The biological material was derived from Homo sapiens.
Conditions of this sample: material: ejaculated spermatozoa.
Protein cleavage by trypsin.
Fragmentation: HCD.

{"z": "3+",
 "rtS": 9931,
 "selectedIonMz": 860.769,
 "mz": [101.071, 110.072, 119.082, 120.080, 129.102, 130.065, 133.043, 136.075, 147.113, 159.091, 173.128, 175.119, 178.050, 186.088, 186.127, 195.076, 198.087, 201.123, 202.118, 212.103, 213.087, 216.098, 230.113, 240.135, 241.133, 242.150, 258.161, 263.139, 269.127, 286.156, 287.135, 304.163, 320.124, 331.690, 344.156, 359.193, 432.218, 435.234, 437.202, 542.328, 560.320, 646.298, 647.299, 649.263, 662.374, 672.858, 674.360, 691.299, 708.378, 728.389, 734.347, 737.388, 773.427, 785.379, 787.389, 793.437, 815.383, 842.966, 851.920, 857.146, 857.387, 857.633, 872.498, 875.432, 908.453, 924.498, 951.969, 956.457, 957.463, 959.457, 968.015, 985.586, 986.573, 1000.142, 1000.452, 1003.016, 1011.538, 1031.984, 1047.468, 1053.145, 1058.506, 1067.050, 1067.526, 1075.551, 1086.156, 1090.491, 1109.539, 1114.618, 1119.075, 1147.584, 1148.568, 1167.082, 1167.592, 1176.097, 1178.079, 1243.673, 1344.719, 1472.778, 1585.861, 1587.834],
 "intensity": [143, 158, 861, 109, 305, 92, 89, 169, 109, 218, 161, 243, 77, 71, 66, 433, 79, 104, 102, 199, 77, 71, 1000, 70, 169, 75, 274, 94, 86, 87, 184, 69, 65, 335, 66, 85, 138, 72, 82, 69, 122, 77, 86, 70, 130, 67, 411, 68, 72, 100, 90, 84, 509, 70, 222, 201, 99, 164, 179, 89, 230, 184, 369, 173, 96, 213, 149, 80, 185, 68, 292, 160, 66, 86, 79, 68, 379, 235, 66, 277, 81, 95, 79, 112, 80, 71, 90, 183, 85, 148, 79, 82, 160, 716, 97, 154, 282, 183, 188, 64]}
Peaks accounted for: 101.071: imm Q, 136.075: imm Y, 175.119: y1, 186.088: internal QG, 198.087: internal SQ-H2O, 202.118: a2, 212.103: b2-H2O, 213.087: b2-NH3, 216.098: internal SQ, 230.113: b2, 242.150: internal LQ, 263.139: internal YV, 269.127: b3-H2O, 287.135: b3, 304.163: y2, 344.156: b4, 432.218: y3, 437.202: internal SSYV, 560.320: y4, 672.858: y11^2+, 674.360: y5, 773.427: y6, 793.437: y13^2+, 842.966: y14^2+, 872.498: y7, 924.498: y15^2+, 968.015: y16^2+, 985.586: y8, 1003.016: y17-NH3^2+, 1011.538: y17^2+, 1067.050: y18-NH3^2+, 1075.551: y18^2+, 1114.618: y9, 1119.075: y19^2+, 1147.584: y20^2+, 1167.082: y21-H2O^2+, 1167.592: y21-NH3^2+, 1176.097: y21^2+, 1243.673: y10, 1344.719: y11, 1472.778: y12, 1585.861: y13
Matches: {"TQGGSQSSYVLQTEELVVNKQQ[Deamidated]R": 0.85, "TQGGSQSSYVLQTEELVVNKQ[Deamidated]QR": 0.10}
These differ only in where the modification sits.
Chemical formula: C108H178N32O41; Calculated mass: 2579.2827 Da; Intensity explained: 51%; Bond coverage: 21 of 22; Protein's organism: Homo sapiens